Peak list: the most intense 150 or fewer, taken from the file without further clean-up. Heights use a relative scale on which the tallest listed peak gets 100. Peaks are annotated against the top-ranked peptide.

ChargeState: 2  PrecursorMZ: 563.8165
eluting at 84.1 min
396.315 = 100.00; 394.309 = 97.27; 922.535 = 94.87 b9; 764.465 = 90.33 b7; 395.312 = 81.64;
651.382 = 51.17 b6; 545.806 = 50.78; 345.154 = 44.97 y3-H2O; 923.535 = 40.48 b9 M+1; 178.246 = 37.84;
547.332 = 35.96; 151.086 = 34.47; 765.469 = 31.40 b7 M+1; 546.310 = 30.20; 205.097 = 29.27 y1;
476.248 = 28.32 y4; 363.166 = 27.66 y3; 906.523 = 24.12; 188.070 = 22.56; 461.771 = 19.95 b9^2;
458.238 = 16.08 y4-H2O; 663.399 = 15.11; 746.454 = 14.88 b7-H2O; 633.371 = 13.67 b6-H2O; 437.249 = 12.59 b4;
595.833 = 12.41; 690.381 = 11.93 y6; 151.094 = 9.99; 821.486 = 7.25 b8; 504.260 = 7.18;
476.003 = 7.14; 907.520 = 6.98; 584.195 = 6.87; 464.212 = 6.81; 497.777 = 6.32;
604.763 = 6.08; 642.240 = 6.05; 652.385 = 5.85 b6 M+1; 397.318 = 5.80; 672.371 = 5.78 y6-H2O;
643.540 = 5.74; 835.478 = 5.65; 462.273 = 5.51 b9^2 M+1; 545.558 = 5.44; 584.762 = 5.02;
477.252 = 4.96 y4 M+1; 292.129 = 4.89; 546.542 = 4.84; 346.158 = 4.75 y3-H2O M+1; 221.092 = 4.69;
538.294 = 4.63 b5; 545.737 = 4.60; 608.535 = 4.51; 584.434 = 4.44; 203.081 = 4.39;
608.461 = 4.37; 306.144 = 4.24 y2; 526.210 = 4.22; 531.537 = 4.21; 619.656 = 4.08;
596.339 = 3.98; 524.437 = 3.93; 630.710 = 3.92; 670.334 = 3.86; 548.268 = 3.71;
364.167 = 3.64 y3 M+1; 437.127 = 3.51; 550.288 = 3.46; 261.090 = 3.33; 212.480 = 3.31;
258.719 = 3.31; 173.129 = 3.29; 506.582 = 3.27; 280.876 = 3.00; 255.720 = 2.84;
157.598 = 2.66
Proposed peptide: HSLVTILGTW, secure
Modifications: none
Elemental formula: C53H83N13O14
Error: +0.2 ppm
Matched intensity: 44%
Cleavages seen: 6 of 9
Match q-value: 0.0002
Protein match: Membrane-bound acylglycerophosphatidylinositol O-acyltransferase MBOAT7 (MBOAT7, Q96N66)
Position in protein: 52-61
Taxon: Homo sapiens
Order taken from the database: H1-V4

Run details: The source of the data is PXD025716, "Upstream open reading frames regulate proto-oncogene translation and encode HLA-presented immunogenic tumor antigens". The sample derives from Homo sapiens. Recorded for this sample: material: CD34-enriched hematopoietic progenitor cells from mobilized blood; clinical group: benign (no hematological malignancy); extract: HLA class I peptides (W6/32 immunoaffinity); method: nano-LC-MS/MS, Orbitrap Fusion Lumos, CID, positive. Protease digestion: not performed. Fragmentation mode: CID.